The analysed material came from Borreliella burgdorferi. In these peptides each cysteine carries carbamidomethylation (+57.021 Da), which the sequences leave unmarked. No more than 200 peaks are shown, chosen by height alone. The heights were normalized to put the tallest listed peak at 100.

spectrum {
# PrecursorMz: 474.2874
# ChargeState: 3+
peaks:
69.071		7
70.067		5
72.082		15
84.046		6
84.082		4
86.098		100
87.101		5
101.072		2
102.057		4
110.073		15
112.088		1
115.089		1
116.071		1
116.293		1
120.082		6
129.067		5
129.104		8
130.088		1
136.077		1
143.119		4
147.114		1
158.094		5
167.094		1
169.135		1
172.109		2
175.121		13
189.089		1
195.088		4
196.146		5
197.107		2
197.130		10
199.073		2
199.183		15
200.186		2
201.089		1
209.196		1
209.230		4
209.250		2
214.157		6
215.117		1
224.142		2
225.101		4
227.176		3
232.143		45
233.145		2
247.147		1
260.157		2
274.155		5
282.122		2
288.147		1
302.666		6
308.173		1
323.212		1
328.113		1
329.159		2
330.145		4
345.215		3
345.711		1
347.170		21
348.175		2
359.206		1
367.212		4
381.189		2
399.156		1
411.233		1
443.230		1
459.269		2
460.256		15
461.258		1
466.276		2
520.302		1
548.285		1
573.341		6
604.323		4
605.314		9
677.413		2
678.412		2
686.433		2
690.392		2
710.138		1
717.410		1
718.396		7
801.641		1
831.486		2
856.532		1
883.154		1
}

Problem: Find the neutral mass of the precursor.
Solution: 1419.840 Da, the result of (m/z minus 1.00728) times 3.

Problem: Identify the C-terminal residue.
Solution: Arginine (R).

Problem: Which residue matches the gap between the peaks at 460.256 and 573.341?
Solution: A residue mass of 113.084, that of leucine or isoleucine (L/I), matches the observed gap of 113.085.

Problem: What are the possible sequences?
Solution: QIVSHGIIILN(+0.98)GR
P(correct): 0.99
Lower-ranked matches: none

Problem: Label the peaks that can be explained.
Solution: 72.08 [immonium V] | 84.05 [immonium Q-NH3] | 86.10 [immonium L/I] | 87.10 [immonium L/I 13C] | 101.07 [a1] | 110.07 [immonium H] | 112.09 [immonium R-NH3] | 158.09 [y1-NH3] | 167.09 [int HG-CO] | 175.12 [y1] | 195.09 [int HG] | 197.11 [int SH-CO] | 199.18 [int II-CO] | 200.19 [int II-CO 13C] | 214.16 [a2] | 215.12 [y2-NH3] | 224.14 [b2-H2O] | 225.10 [int SH] | 227.18 [int II] | 232.14 [y2] | 233.15 [y2 13C] | 274.16 [b5-H2O++] | 282.12 [int SHG] | 302.67 [b6-H2O++] | 308.17 [int HGI] | 323.21 [b3-H2O] | 329.16 [y3-H2O] | 330.15 [y3-NH3] | 347.17 [y3] | 348.18 [y3 13C] | 359.21 [b7-H2O++] | 381.19 [int VSHG] | 411.23 [b4-NH3] | 443.23 [y4-NH3] | 460.26 [y4] | 461.26 [y4 13C] | 548.29 [b5-NH3] | 573.34 [y5] | 604.32 [b6-H2O] | 605.31 [b6-NH3] | 686.43 [y6] | 717.41 [b7-H2O] | 718.40 [b7-NH3] | 831.49 [b8-NH3] | 856.53 [y8]

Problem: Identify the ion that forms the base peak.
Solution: Ion: immonium L/I. m/z: 86.098. Corresponds to the immonium ion of leucine or isoleucine.

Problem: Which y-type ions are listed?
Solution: y1, y2, y3, y4, y5, y6 and y8.

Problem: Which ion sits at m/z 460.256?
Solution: That's y4 at m/z 460.256, in other words the last 4 residues (LNGR), charge 1+.